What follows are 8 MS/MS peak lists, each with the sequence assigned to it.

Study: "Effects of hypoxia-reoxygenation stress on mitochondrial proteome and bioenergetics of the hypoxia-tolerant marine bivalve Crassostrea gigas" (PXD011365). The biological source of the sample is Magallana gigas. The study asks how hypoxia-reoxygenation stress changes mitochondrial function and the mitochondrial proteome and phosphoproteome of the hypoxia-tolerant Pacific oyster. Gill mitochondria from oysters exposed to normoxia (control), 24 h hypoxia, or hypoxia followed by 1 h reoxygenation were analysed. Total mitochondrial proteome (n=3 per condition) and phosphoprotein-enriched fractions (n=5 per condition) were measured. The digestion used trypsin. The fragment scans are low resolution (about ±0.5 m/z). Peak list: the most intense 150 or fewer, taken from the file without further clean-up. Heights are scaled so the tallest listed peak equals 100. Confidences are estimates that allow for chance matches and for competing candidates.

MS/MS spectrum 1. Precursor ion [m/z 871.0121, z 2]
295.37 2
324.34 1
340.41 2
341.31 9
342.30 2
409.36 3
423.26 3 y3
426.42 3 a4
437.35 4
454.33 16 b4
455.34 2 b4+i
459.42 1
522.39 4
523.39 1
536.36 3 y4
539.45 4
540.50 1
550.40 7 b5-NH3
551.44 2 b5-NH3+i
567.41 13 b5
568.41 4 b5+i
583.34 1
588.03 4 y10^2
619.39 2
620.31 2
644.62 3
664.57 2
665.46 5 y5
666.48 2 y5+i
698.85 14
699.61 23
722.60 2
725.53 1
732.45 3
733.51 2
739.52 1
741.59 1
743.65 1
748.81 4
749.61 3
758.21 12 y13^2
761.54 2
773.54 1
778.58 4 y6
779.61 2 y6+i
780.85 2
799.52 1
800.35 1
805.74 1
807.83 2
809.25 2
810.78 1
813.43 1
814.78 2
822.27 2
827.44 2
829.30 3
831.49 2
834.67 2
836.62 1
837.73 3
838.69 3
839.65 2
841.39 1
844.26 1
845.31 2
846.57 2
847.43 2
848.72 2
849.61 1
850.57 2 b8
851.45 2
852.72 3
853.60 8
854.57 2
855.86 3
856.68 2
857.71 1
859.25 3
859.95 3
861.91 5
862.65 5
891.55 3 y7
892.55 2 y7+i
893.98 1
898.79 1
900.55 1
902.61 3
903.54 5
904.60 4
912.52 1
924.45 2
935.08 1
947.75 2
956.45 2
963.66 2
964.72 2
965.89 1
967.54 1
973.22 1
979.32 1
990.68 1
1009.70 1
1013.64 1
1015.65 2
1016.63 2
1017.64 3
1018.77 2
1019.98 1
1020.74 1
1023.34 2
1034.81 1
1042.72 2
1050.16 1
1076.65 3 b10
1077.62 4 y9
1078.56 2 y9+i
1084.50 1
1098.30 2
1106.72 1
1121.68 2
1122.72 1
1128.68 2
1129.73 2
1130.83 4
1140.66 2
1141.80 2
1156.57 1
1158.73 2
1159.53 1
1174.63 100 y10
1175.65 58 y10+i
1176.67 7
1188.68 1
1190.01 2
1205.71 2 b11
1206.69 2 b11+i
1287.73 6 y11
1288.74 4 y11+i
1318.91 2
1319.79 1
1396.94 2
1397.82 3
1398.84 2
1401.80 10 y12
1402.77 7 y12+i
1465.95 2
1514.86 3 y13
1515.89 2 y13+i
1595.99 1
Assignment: ILINLPGELIELFEK, very strong
Monoisotopic mass: 1740.0073 Da | Share of listed intensity explained: 51%

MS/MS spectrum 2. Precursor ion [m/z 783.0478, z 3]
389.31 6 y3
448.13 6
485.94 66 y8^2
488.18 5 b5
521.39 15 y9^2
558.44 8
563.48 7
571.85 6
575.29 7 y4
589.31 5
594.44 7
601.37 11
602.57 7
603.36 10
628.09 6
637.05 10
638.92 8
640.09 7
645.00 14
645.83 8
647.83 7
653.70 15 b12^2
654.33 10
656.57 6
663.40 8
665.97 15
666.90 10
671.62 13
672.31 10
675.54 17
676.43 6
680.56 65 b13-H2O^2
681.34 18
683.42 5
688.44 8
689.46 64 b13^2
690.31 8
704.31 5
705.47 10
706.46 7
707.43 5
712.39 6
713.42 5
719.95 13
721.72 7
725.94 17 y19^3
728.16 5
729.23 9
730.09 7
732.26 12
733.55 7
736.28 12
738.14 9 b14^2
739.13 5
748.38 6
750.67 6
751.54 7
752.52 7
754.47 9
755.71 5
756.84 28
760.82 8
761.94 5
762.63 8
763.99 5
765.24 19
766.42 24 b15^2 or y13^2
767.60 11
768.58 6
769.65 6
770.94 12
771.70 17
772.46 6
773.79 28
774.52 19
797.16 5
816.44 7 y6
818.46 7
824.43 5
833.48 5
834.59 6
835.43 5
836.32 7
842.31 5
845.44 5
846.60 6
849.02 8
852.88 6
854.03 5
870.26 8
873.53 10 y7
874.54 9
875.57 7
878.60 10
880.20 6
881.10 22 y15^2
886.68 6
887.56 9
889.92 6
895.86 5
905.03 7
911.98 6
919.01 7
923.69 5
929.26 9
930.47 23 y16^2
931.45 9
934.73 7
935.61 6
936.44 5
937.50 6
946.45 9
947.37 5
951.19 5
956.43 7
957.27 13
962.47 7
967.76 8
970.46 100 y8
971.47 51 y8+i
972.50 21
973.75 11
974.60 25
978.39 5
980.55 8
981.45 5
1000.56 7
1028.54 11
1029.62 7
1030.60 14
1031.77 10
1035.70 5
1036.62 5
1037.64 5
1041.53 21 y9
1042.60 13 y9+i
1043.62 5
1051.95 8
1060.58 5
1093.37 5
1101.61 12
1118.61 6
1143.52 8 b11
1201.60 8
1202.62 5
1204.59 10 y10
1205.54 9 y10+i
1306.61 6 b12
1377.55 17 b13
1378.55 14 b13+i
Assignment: GDNNSVDDRGLYAPGQLWLEK, very strong
Monoisotopic mass: 2346.1240 Da | Share of listed intensity explained: 37%

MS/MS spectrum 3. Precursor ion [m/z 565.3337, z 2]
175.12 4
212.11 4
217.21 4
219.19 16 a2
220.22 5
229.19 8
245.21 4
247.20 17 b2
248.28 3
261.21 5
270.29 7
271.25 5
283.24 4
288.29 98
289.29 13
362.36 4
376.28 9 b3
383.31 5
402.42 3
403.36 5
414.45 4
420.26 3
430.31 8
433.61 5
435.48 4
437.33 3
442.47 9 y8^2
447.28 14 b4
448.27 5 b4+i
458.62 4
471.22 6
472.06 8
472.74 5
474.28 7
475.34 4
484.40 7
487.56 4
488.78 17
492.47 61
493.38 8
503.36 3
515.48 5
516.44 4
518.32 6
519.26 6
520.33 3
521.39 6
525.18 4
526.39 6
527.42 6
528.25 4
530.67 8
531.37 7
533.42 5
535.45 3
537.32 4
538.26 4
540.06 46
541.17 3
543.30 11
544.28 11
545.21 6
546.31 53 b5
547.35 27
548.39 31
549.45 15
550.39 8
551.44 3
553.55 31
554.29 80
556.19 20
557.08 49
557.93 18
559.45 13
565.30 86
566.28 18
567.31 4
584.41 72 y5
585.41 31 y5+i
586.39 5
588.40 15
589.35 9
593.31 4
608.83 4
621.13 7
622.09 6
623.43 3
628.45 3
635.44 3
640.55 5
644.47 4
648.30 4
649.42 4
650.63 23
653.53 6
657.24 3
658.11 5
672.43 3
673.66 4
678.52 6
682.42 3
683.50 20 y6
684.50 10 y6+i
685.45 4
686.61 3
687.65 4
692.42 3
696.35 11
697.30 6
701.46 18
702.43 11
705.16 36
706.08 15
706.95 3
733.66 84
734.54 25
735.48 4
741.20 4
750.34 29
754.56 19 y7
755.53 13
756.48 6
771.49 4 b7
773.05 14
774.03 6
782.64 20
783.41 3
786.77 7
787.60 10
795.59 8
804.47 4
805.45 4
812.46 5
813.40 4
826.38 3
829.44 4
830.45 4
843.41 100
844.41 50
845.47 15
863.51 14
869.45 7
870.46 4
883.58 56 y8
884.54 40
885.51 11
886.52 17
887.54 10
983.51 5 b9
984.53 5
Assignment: FVEAVPQIVK, very strong
Monoisotopic mass: 1128.6543 Da | Share of listed intensity explained: 17%

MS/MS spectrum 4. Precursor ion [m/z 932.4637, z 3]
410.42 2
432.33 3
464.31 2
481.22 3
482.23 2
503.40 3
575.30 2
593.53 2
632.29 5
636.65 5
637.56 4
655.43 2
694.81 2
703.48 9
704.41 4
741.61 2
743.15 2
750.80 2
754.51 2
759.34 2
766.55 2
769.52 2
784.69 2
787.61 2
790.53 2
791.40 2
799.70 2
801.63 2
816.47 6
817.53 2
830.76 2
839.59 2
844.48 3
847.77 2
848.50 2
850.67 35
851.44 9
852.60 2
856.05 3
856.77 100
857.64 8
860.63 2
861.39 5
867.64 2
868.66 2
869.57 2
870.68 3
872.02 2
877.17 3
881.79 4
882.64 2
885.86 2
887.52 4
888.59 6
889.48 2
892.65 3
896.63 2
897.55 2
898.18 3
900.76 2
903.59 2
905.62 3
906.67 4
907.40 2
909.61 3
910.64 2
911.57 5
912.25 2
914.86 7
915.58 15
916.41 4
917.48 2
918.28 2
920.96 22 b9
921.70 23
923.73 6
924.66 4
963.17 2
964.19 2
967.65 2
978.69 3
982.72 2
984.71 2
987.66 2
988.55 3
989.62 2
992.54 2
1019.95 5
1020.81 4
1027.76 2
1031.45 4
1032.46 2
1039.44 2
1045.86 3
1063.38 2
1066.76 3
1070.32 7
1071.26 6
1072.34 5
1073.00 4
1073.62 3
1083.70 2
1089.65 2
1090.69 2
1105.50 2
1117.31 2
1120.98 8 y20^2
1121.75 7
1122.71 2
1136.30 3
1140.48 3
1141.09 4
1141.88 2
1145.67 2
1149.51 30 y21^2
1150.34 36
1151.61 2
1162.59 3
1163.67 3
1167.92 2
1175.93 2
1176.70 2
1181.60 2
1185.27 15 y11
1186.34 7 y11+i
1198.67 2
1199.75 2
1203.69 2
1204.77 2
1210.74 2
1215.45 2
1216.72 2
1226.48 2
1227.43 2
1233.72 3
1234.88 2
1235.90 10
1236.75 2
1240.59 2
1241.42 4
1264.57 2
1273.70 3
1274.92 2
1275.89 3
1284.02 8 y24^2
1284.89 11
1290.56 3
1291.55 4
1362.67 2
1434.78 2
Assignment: DNPTAGTTYLNFIDSPNTDAVKEALK, strong
Monoisotopic mass: 2794.3661 Da | Share of listed intensity explained: 13%

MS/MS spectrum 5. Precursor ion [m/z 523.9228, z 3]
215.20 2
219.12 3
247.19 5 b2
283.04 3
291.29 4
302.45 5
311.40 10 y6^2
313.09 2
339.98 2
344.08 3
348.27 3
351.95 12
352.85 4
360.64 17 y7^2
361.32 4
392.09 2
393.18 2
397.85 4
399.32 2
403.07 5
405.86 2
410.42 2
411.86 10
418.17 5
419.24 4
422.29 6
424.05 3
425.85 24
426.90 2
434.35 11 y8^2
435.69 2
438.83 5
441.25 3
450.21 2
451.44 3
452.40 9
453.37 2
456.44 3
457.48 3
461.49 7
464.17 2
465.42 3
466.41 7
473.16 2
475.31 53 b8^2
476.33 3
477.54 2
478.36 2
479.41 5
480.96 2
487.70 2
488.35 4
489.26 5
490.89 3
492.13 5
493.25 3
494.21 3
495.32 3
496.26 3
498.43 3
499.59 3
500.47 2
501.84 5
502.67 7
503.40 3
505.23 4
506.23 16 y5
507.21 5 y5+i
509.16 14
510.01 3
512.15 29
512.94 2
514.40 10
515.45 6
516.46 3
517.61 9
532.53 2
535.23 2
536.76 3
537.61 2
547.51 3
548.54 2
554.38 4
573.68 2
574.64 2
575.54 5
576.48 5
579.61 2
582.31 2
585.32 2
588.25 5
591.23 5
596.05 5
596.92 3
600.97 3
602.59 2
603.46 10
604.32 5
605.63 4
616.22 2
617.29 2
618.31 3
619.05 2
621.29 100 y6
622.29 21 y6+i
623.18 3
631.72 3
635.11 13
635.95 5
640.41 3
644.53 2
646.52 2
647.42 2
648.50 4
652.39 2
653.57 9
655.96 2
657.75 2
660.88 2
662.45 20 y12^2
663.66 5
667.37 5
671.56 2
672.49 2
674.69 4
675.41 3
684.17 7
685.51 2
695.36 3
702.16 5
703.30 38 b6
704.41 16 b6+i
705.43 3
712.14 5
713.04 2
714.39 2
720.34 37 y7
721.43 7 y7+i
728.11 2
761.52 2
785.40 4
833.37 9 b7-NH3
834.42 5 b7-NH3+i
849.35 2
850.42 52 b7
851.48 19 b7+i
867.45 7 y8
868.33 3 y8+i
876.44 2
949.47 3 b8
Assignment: VFINNDFVDSQSGK, very strong
Monoisotopic mass: 1568.7471 Da | Share of listed intensity explained: 46%

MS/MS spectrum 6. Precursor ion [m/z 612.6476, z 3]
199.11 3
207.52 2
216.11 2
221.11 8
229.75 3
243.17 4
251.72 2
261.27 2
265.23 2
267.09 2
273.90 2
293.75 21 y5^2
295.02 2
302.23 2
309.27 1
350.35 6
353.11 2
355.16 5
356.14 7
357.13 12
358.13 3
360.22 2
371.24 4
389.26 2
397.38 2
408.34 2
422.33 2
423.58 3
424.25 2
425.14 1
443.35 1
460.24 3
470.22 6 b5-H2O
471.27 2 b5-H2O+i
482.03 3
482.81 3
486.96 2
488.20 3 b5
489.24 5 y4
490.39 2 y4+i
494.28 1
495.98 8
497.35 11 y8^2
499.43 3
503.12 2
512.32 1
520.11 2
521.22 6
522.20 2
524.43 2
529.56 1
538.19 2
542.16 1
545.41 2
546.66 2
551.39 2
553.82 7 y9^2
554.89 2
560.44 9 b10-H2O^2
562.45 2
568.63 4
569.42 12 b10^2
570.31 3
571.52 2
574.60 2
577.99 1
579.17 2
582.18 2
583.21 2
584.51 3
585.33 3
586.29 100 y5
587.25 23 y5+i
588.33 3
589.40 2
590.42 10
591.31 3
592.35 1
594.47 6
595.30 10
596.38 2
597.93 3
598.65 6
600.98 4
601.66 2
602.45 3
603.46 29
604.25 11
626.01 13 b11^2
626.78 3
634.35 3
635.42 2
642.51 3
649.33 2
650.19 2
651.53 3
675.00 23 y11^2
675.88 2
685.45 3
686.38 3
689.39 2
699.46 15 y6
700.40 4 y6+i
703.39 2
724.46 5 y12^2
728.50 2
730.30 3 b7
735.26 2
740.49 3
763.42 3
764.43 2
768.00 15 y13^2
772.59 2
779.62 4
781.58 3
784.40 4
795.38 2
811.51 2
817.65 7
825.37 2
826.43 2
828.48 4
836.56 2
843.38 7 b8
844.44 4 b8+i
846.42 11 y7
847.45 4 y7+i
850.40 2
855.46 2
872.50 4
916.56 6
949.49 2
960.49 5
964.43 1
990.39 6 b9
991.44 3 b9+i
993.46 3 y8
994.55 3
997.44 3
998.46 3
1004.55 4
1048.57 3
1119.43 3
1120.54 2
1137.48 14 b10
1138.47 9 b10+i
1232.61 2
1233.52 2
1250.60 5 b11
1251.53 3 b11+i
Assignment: SDVSVNQLFFLPEQGR, very strong
Monoisotopic mass: 1834.9214 Da | Share of listed intensity explained: 48%

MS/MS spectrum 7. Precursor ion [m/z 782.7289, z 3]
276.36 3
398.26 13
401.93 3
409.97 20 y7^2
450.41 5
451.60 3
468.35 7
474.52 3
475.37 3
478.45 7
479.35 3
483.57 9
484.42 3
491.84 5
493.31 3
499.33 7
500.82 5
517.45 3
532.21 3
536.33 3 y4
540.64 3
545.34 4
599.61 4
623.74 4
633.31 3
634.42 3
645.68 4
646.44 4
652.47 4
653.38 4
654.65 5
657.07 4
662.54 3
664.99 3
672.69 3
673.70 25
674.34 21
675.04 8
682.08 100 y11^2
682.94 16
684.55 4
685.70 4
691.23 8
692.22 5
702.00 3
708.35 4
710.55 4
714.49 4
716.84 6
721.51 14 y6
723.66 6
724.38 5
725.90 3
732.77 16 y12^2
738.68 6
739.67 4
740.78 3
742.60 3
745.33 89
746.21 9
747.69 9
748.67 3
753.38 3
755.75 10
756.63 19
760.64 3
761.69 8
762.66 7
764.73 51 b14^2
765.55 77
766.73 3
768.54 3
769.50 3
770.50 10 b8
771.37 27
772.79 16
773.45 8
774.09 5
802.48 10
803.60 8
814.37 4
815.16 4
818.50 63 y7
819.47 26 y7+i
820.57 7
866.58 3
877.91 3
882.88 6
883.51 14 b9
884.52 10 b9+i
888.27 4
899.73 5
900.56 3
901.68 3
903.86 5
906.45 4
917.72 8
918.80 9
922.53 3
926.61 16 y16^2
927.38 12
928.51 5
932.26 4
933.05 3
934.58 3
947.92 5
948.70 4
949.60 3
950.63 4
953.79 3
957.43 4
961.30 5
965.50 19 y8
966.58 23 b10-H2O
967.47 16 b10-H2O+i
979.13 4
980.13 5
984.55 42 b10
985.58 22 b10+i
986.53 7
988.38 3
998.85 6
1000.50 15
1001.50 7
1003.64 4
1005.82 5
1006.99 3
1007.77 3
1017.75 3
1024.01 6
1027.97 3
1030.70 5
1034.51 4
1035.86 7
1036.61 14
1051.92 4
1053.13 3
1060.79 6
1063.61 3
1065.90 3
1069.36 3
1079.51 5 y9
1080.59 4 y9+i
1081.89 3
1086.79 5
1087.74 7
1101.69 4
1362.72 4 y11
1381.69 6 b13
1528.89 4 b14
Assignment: QPIGVSGMITPWNFPNAM(+15.99)ITR, very strong
Monoisotopic mass: 2345.1660 Da | Share of listed intensity explained: 36%

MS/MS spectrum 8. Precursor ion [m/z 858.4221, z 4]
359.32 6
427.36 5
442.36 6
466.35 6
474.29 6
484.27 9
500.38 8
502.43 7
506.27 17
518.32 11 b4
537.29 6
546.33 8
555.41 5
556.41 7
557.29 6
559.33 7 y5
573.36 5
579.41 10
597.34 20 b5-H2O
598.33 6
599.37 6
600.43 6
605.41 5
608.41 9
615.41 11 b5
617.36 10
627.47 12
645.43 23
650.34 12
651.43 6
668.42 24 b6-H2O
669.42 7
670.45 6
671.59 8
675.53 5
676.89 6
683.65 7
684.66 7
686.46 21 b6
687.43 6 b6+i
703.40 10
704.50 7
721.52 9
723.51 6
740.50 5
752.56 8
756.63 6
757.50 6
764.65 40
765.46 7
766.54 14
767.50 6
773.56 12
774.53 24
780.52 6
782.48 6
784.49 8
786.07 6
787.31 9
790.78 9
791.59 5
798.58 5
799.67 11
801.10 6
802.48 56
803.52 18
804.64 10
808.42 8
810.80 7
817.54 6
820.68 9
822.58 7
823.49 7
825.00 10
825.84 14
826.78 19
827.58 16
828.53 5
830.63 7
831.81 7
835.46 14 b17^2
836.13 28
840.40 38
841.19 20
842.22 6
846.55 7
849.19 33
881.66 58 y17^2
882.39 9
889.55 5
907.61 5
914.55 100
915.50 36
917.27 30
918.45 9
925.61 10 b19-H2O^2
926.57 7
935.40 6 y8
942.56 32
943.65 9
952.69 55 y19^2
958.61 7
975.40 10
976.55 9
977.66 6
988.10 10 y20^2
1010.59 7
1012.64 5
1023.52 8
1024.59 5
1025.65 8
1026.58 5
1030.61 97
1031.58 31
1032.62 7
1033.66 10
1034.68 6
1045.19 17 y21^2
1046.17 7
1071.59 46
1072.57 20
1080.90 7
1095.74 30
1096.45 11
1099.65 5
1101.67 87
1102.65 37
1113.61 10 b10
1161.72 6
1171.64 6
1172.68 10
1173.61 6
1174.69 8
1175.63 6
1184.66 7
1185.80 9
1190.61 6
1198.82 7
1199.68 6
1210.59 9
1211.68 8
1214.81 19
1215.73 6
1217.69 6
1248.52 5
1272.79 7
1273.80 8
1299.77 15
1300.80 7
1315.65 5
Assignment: EFIQPASQLVSAANAAAPTVGDQAASMNMNQAVK, strong
Monoisotopic mass: 3429.6657 Da | Share of listed intensity explained: 14%